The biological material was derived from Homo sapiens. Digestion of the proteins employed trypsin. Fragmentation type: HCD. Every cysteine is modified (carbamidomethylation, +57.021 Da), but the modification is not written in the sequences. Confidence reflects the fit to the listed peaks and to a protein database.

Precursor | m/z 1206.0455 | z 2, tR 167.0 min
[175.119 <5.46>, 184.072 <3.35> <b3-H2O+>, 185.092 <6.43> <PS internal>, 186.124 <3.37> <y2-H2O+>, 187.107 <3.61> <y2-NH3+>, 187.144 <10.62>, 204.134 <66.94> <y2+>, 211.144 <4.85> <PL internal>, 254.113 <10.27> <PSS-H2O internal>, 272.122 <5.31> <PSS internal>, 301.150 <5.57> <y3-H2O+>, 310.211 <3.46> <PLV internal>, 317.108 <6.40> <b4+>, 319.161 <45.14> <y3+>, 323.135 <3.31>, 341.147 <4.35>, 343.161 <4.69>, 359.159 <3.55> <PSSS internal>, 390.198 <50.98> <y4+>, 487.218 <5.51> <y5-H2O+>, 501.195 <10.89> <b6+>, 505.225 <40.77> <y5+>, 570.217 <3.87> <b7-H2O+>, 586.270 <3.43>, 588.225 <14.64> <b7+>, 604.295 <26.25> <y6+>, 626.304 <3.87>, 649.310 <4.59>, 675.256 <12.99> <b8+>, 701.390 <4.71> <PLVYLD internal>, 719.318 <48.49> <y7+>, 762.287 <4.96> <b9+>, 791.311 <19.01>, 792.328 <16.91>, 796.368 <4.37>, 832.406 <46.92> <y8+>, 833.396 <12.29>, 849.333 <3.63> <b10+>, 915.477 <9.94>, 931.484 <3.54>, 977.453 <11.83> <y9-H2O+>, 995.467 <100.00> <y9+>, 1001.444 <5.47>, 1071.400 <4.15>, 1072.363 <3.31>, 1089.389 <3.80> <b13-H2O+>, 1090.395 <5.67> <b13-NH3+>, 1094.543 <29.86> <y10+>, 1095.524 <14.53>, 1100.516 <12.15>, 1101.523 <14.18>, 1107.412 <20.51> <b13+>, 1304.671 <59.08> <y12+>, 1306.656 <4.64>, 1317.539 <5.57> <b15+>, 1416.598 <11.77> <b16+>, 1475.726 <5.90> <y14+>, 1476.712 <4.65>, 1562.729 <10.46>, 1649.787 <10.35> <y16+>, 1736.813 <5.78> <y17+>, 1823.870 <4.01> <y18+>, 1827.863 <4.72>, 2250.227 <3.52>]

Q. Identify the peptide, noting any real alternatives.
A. GSGDPSSSSSSGNPLVYLDVDAN[Deamidated]GK - high, 99%

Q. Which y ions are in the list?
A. y2, y3, y4, y5, y6, y7, y8, y9, y10, y12, y14, y16, y17 and y18.

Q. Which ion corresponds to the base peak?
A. m/z 995.467, ion y9+, the last 9 residues (YLDVDANGK), charge 1+.